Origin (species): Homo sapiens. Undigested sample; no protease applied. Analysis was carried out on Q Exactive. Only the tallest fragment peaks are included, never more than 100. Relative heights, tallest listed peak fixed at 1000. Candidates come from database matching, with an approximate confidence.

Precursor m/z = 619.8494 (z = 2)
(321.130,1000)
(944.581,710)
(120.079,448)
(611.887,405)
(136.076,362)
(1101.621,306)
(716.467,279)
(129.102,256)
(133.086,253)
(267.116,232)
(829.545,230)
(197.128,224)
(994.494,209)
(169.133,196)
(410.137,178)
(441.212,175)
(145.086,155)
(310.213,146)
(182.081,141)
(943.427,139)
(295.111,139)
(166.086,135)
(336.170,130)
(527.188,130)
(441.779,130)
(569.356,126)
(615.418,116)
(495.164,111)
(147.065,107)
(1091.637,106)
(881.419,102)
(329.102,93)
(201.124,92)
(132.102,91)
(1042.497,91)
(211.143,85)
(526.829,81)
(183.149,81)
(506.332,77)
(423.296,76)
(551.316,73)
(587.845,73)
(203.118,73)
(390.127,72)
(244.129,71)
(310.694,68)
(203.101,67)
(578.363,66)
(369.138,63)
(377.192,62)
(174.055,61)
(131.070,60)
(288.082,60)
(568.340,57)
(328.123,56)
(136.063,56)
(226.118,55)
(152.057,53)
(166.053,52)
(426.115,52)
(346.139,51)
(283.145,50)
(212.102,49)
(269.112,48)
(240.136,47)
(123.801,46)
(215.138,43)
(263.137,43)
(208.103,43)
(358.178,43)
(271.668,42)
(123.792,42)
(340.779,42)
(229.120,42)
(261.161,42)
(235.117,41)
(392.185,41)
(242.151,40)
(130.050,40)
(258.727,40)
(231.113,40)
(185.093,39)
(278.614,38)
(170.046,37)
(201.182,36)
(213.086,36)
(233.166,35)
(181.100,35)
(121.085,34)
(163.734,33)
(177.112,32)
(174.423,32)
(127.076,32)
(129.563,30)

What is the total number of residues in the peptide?
10 amino acid residues.

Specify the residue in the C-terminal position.
Leucine or isoleucine, L/I.

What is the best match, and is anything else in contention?
1) M[+15.9949]FDLTTRLIL 99%

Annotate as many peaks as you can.
immonium F at 120.079, y1 at 132.102, b2-CH4SO at 231.113, a2 at 267.116, b2 at 295.111, b3-CH4SO at 346.139, b3 at 410.137, b7^2 at 441.212, precursor-CH4SO^2 at 587.845, y5 at 615.418, y6 at 716.467, y7 at 829.545, b7 at 881.419, y8 at 944.581, b8 at 994.494, y9 at 1091.637

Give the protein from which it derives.
Ubiquitin carboxyl-terminal hydrolase 38 (USP38, Q8NB14), residues 41 to 50.

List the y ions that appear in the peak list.
y1, y5, y6, y7, y8 and y9.

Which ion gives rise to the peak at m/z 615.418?
m/z 615.418 is due to y5, that is, the last 5 residues (TRLIL), charge 1+.

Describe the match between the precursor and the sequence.
The m/z should be 619.8443 in theory, so the error is +8.2 ppm.